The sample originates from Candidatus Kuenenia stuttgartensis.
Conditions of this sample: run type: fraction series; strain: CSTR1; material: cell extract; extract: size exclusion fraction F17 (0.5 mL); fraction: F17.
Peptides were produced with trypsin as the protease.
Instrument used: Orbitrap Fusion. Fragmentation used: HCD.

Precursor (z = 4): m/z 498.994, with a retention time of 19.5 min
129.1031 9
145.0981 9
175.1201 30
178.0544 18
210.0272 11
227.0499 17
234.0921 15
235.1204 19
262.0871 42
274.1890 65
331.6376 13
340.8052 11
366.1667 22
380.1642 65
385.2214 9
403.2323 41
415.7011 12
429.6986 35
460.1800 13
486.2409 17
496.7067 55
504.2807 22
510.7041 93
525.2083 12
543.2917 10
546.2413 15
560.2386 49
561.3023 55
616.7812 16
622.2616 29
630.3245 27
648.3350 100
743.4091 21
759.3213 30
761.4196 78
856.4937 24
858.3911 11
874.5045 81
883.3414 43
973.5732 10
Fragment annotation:
- 175.12: y1
- 274.19: y2
- 403.23: y3
- 504.28: y4
- 561.30: y5
- 648.34: y6
- 761.42: y7
- 874.50: y8
- 973.57: y9
- 262.09: b2
- 883.34: b8
- 510.70: b9++
- 340.81: b9+++
- 560.24: b10++
- 616.78: b11++
- 385.22: y3-H2O
- 543.29: y5-H2O
- 630.32: y6-H2O
- 743.41: y7-H2O
- 856.49: y8-H2O
- 234.09: a2
- 235.12: int(PH)
- 622.26: int(PHDSAN)
Peptide call: TC[Carbamidomethyl]PHDSANHVILSGTEVR
Confidence in the match: very strong, 99%
Elemental formula: C82H133N27O29S | Monoisotopic mass: 1991.9483 Da | Bond coverage: 11 of 17 | Taxon: Kuenenia stuttgartiensis